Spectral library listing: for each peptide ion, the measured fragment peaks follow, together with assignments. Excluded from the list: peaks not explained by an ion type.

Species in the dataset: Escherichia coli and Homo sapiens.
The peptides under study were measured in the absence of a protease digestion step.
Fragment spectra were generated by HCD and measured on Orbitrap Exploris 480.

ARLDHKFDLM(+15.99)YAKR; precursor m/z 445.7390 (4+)
110.071 (68.1) "imm. H"
120.081 (44.7) "imm. F"
136.076 (54.6) "imm. Y"
175.119 (23.4) "y1+"
361.208 (28.5) "b6++"
374.252 (61.9) "y3+"
385.221 (83.1) "int RLD"
429.739 (37.3) "p-CH4SO++++"
429.990 (38.4) "p-CH4SO++++ isotope"
442.231 (29.8) "y10+++"
456.257 (99.4) "b4+"
456.735 (21.7) "y7++"
492.254 (24.3) "b8++"
498.271 (22.0) "y8-CH4SO++"
522.276 (22.9) "int RLDH"
530.272 (23.0) "y8++"
537.315 (100.0) "y4+"
593.315 (26.6) "b5+"
620.348 (19.9) "y5-CH4SO+"
Estimated probability: 90%
Alternative assignments: RLDHKFDLM(+15.99)YAKRA (5%)

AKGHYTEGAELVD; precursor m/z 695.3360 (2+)
110.072 (6.1) "imm. H"
185.165 (12.2) "int LV-CO"
213.160 (11.4) "int LV"
233.113 (32.3) "y2+"
243.134 (5.1) "int EL"
258.109 (4.4) "int EGA"
346.198 (3.3) "y3+"
394.222 (6.6) "b4+"
458.220 (20.4) "b9++"
513.735 (7.2) "b10-H2O++"
522.741 (79.1) "b10++"
557.281 (11.4) "b5+"
570.279 (8.2) "b11-H2O++"
579.283 (45.2) "b11++"
628.813 (5.2) "b12++"
658.326 (5.2) "b6+"
769.372 (3.2) "b7-H2O+"
787.376 (11.8) "b7+"
844.399 (6.2) "b8+"
897.426 (3.3) "b9-H2O+"
915.430 (21.4) "b9+"
1016.482 (6.1) "a10+"
1026.461 (8.3) "b10-H2O+"
1044.475 (100.0) "b10+"
1129.563 (11.8) "a11+"
1139.550 (6.5) "b11-H2O+"
1157.558 (75.5) "b11+"
Estimated probability: 98%